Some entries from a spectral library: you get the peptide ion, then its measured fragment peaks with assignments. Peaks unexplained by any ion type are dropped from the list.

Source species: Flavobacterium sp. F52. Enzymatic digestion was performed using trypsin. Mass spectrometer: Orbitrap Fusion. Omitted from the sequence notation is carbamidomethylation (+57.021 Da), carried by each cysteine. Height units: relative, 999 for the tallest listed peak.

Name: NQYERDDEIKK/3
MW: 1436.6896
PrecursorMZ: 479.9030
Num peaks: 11
250.1639 115 y4-H2O^2
275.2092 107 y2
441.8902 111 y10^3
499.3238 104 y4-H2O
507.7660 266 y8-H2O^2
516.7678 577 y8^2
598.3018 999 y9^2
653.8113 186 y10-NH3^2
662.3267 442 y10^2
747.3927 117 y6
921.3864 145 b7
Match confidence: 99%

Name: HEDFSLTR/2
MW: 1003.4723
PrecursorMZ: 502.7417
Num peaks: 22
239.1142 113 a2
259.1396 36 y2-NH3
267.1096 135 b2
276.1669 24 y2
364.1245 36 b3-H2O
382.1358 64 b3
389.2459 21 y3
392.1466 23 internal-EDF
459.2606 32 y4-NH3
476.2824 83 y4
493.7400 64 prec-H2O^2
529.2040 37 b4
598.2212 58 b5-H2O
616.2335 55 b5
623.3500 453 y5
701.3217 30 a6
721.3531 21 y6-NH3
729.3185 42 b6
738.3754 938 y6
849.4030 65 y7-H2O
850.4121 66 y7-H2O+i
867.4161 999 y7
Match confidence: 99%

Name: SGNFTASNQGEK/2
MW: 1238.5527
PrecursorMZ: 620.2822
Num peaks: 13
490.2013 99 b5-NH3
539.7464 127 y10-NH3^2
548.2566 92 y10^2
567.7648 110 y11-H2O^2
575.2756 148 y5
611.2845 277 prec-H2O^2
611.7746 293 prec-NH3^2
662.3038 446 y6
716.3154 89 y7-NH3
733.3391 784 y7
816.3721 176 y8-H2O
834.3893 999 y8
981.4608 432 y9
Match confidence: 99%